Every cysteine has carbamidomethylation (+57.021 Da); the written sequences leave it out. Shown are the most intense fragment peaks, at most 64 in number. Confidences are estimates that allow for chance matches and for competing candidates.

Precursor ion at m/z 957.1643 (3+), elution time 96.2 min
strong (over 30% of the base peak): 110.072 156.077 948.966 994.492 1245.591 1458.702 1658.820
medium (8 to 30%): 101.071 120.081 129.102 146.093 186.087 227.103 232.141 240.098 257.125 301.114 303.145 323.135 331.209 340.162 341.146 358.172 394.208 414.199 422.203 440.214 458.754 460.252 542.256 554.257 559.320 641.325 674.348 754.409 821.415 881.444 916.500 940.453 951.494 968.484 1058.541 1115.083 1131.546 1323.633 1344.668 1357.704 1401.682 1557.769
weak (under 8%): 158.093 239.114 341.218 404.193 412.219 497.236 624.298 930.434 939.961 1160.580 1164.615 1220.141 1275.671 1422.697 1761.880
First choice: NADLQVLKPEPELVYEDLRGSVTFH [near certain]
PTMs: none; Elemental formula: C129H201N33O41; Calculated monoisotopic mass: 2868.4658 Da; Explained intensity: 45%; Backbone bonds with an ion: 15 of 24; Taxon: Homo sapiens
Peak labels: y1 at 156.077; y2 at 303.145; y3 at 404.193; y8 at 916.500; y8^2 at 458.754; y10 at 1160.580; y11 at 1323.633; y12 at 1422.697; y15 at 1761.880; y15^2 at 881.444; y17^2 at 994.492; y18^2 at 1058.541; y19^2 at 1115.083; y20^2 at 1164.615; b2 at 186.087; b3 at 301.114; b4 at 414.199; b5 at 542.256; b6 at 641.325; b7 at 754.409; b24^2 at 1357.704; y21-NH3^2 at 1220.141; b6-NH3 at 624.298; b17-H2O^2 at 968.484; a2 at 158.093; prec-NH3^3 at 951.494; internal PE at 227.103; internal LQV at 341.218; imm(Q) at 101.071; imm(H) at 110.072; imm(F) at 120.081

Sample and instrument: Source species: Homo sapiens. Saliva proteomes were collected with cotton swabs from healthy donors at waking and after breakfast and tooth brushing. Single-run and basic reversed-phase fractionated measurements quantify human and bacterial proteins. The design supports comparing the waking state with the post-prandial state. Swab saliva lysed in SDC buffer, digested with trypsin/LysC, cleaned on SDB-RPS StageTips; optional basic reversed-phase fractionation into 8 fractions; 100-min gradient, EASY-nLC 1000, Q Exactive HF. The sample: material: saliva; clinical group: healthy; fraction: 4. These are HCD spectra.